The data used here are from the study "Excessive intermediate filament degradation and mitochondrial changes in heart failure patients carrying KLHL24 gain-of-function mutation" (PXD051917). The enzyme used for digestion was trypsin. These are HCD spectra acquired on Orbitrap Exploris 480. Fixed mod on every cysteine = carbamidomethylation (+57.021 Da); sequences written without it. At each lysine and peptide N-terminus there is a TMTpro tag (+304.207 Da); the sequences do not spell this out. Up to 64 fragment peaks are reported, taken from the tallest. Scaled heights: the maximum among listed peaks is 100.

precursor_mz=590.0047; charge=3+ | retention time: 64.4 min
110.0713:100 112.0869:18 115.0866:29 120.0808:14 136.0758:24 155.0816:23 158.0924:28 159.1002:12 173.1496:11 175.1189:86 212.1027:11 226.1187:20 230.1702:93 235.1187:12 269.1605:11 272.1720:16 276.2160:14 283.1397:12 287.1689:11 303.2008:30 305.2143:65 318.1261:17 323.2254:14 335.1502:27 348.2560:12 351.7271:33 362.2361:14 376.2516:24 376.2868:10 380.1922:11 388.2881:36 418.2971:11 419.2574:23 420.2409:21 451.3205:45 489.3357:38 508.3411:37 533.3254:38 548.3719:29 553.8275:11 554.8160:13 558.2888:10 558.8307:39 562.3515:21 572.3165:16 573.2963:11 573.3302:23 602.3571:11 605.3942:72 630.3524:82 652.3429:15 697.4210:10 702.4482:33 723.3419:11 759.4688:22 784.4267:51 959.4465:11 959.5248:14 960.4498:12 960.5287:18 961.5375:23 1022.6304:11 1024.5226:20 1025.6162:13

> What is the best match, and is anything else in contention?
GGPGGPGPQGPPGK
P(correct): 0.99

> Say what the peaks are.
212.1027  int(GPG)
283.1397  int(GPQ)
303.2008  y3^2
305.2143  whole tag
351.7271  y4^2
362.2361  b1
380.1922  int(PGPQ)
419.2574  b2
451.3205  y1
508.3411  y2
573.3302  b4
602.3571  a5
605.3942  y3
630.3524  b5
702.4482  y4
759.4688  y5
784.4267  b7

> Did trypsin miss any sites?
None present.

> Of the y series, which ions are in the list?
y1, y2, y3, y4 and y5.

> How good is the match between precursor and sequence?
Computed m/z 590.0048, giving -0.1 ppm error.

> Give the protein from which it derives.
Collagen alpha-1(III) chain (COL3A1, P02461), residues 597 to 610.